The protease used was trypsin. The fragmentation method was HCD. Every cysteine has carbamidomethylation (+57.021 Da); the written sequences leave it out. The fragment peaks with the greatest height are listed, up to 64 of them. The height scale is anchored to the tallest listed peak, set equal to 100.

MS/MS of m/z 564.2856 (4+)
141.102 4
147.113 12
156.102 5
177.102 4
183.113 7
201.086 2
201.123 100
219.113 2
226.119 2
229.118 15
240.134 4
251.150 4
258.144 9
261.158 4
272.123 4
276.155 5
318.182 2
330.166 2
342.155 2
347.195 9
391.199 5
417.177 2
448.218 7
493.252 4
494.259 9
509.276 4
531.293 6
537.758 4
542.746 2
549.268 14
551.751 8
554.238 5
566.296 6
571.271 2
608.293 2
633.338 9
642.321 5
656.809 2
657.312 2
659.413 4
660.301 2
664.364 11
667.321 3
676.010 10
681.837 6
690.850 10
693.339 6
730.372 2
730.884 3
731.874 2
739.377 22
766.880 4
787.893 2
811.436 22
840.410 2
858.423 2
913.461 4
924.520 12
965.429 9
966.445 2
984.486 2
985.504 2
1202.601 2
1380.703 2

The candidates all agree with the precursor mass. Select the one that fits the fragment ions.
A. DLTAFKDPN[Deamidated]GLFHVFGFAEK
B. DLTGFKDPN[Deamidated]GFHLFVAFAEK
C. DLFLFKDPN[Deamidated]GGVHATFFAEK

Answer: B, DLTGFKDPN[Deamidated]GFHLFVAFAEK. Match counts for b and y ions: 8 for A, 17 for B and 6 for C.

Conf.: 0.99
Fragment ions: y1 147.113; int. AE 201.086; a2 201.123; int. AF 219.113; b2 229.118; int. HL 251.150; y2-H2O 258.144; int. LF 261.158; y2 276.155; int. FVA 318.182; b3 330.166; int. GFH 342.155; y3 347.195; int. FKD 391.199; int. PN[Deamidated]GF 417.177; int. GFKD 448.218; y13^3 493.252; y4 494.259; y9^2 531.293; int. PN[Deamidated]GFH 554.238; y11^2 633.338; y17^3 642.321; b12-H2O^2 656.809; b12-H2O^2 iso1 657.312; y6 664.364; int. PN[Deamidated]GFHL 667.321; y18^3 676.010; y12-H2O^2 681.837; y12^2 690.850; y13-H2O^2 730.372; y13^2 739.377; y14-H2O^2 787.893; y7 811.436; y8 924.520; y12 1380.703